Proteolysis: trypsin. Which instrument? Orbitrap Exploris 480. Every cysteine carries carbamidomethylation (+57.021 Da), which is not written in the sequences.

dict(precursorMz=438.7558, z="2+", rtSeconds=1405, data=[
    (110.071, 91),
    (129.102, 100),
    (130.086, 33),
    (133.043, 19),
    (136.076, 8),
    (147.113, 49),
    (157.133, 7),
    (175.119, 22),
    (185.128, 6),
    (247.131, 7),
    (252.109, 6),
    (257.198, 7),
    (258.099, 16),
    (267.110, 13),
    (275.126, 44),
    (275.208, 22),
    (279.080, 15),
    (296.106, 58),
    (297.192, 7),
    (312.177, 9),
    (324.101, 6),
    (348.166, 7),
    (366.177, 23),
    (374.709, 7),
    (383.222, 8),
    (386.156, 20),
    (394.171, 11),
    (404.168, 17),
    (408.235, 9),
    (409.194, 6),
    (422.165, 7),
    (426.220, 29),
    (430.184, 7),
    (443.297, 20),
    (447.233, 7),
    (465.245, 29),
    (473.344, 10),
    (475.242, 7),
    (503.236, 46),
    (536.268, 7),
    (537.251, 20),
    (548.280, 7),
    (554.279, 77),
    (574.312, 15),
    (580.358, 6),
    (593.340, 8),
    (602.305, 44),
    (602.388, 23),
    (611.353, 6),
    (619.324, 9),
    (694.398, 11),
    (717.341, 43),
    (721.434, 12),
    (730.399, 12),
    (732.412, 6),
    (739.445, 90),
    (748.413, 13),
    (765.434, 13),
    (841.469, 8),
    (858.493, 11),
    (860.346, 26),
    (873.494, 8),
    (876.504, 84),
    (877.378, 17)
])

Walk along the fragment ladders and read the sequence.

Precursor record: m/z 438.7558 | charge 2+ | neutral mass 875.497 Da.

Series: y; read from: C-terminus; start: water plus a proton (19.018):
y1 147.113: +128.095 = K
y2 275.208: +128.095 = K
y4 473.344: +198.136 = a mass that would fit V + V
y5 602.388: +129.044 = E
y6 739.445: +137.057 = H
From the final y ion to the full peptide (MH+): 137.06 = H

We read the b series from the N-terminus, starting from a proton (1.007):
b2 275.126: +274.119 = a mass that would fit H + H
b3 404.168: +129.042 = E
b4 503.236: +99.068 = V
b5 602.305: +99.069 = V
b6 730.399: +128.094 = K
Spacing between the final b ion and MH+ minus water: 128.09 = K

This spectrum was matched to HHEVVKK, which has a computed mass of 875.498 Da.

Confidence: 0.99
Fragment annotation:
m/z 110.071: Imm-H
m/z 129.102: y1-H2O
m/z 130.086: y1-NH3
m/z 147.113: y1
m/z 247.131: a2
m/z 257.198: y2-H2O
m/z 275.126: b2
m/z 275.208: y2
m/z 348.166: int(HEV-H2O)
m/z 366.177: int(HEV)
m/z 386.156: b3-H2O
m/z 404.168: b3
m/z 465.245: int(HEVV)
m/z 473.344: y4
m/z 475.242: a4
m/z 503.236: b4
m/z 574.312: a5
m/z 602.305: b5
m/z 602.388: y5
m/z 721.434: y6-H2O
m/z 730.399: b6
m/z 739.445: y6
m/z 876.504: precursor